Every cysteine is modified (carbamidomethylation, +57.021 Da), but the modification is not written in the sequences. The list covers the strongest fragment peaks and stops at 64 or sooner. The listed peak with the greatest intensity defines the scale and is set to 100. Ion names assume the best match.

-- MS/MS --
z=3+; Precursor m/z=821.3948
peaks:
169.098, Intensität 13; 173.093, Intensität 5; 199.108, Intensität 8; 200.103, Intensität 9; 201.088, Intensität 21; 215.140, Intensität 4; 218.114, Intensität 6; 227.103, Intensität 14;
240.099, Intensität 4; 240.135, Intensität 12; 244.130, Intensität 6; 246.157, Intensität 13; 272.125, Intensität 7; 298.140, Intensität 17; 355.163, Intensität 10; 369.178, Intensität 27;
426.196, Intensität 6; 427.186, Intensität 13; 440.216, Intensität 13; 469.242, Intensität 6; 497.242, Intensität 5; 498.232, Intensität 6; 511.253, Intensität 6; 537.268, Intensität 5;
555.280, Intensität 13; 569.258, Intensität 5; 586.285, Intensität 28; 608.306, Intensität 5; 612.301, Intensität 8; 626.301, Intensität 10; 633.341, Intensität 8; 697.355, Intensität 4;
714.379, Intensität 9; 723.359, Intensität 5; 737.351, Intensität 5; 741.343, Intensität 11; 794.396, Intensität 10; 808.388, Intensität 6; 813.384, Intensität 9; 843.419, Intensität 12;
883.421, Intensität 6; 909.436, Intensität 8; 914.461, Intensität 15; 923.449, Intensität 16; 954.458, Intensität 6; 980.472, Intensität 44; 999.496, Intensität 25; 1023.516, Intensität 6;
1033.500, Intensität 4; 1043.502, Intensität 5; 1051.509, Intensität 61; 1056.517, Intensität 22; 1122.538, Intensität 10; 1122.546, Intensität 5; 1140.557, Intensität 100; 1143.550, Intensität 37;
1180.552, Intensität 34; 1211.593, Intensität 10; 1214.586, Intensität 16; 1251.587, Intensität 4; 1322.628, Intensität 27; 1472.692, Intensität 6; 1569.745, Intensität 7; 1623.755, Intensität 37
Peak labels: 169.098 = internal-PA, 173.093 = a2, 199.108 = internal-PE-CO, 200.103 = y2-H2O, 201.088 = b2, 218.114 = y2, 227.103 = internal-PE, 240.135 = internal-APA, 244.130 = internal-DK, 272.125 = internal-AEA, 298.140 = b6-NH3(2+), 369.178 = internal-PAEA, 426.196 = b4-H2O, 427.186 = b4-NH3, 440.216 = internal-PAAEA, 511.253 = internal-PAAEAA, 537.268 = internal-PAEAPA, 555.280 = internal-PEAEK, 569.258 = y6-NH3, 586.285 = y6, 612.301 = b6, 626.301 = b13(2+), 697.355 = y7-NH3, 714.379 = y7, 741.343 = b7, 843.419 = y8, 909.436 = b9, 914.461 = y9, 980.472 = b10, 1023.516 = a11, 1033.500 = b11-H2O, 1043.502 = y10, 1051.509 = b11, 1122.546 = y11-H2O, 1140.557 = y11, 1180.552 = b12, 1211.593 = y12, 1251.587 = b13, 1322.628 = b14
Shortlist:
1. AEDKPAEAPAAEAAPEAEKPAAEQA [99%]
Mods: none
Chemical formula: C104H164N28O41
Share of listed intensity explained: 68%
Bond coverage: 15 of 24
From protein: Small ribosomal subunit protein uS2 (rpsB, A0ABY3Z2H7)
Position in protein: 269-293
Organism: Streptomyces rimosus
Precursor neutral mass: 2461.163 Da
Stretches of unproven order: A1-E2, D3-A6, A8-P9, P20-E23, Q24-A25

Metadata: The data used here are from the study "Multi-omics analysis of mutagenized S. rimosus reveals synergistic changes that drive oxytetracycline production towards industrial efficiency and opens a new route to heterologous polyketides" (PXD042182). Source species: Streptomyces rimosus subsp. rimosus. Recorded for this sample: material: cells. Digestion of the proteins employed trypsin. MS/MS acquired on Q Exactive HF. Peaks come from MaxQuant's processed lists, in which most multiply charged fragments are given as 1+.